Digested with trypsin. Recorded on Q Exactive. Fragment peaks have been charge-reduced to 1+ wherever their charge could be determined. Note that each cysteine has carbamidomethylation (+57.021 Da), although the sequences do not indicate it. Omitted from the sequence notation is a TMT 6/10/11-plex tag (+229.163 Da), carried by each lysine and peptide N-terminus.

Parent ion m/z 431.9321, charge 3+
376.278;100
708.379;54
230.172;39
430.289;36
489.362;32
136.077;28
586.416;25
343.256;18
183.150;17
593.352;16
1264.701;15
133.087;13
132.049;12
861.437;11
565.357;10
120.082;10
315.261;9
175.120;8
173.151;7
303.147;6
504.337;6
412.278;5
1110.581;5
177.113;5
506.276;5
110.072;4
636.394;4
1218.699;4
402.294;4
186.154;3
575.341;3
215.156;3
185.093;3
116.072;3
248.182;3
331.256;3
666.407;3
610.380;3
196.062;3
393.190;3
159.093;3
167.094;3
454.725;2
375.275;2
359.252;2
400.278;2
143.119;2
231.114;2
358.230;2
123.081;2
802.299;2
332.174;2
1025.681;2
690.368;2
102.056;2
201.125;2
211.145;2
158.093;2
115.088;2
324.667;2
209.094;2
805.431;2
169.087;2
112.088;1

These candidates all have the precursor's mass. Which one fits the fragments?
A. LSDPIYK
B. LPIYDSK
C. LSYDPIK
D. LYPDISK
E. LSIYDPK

The answer is C, LSYDPIK. The b and y ion matches total 3 for A, 2 for B, 8 for C, 2 for D and 3 for E.

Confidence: 90%
Also possible: LSYDPLK 10%
Identified fragments (first sequence): 136.077 Y immonium; 183.150 int. PI-CO; 211.145 int. PI; 230.172 cleaved tag; 315.261 a1; 343.256 b1; 359.252 y1-NH3; 376.278 y1; 402.294 a2; 412.278 b2-H2O; 430.289 b2; 489.362 y2; 565.357 a3; 575.341 b3-H2O; 586.416 y3; 593.352 b3; 690.368 b4-H2O; 708.379 b4; 805.431 b5